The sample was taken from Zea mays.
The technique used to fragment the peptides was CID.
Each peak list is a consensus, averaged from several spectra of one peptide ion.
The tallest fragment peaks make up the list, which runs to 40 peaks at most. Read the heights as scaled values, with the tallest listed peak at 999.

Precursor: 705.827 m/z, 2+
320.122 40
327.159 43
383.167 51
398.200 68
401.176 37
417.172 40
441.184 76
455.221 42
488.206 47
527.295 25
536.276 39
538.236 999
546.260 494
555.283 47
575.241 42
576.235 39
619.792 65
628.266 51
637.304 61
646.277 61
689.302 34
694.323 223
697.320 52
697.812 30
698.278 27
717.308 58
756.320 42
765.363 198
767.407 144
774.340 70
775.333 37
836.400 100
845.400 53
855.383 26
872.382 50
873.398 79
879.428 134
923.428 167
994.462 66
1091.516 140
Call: DGFPASAAGVPPMGH
Assignment confidence: 99%
Alternative assignments: nothing close
Modifications: none; Stretches of unproven order: D1-G2, P12-H15
What each peak is: 320.122 -> b3, 327.159 -> PASA internal, 383.167 -> PPMG internal, 398.200 -> PASAA internal, 417.172 -> b4, 441.184 -> y4, 455.221 -> PASAAG internal, 488.206 -> b5, 538.236 -> y5, 546.260 -> y12^2+, 575.241 -> b6, 619.792 -> y13^2+, 628.266 -> b7-H2O, 637.304 -> y6, 646.277 -> b7, 694.323 -> y7, 717.308 -> b8, 756.320 -> b9-H2O, 765.363 -> y8, 774.340 -> b9, 775.333 -> b9 iso1, 836.400 -> y9, 845.400 -> a10, 855.383 -> b10-H2O, 873.398 -> b10, 923.428 -> y10, 994.462 -> y11, 1091.516 -> y12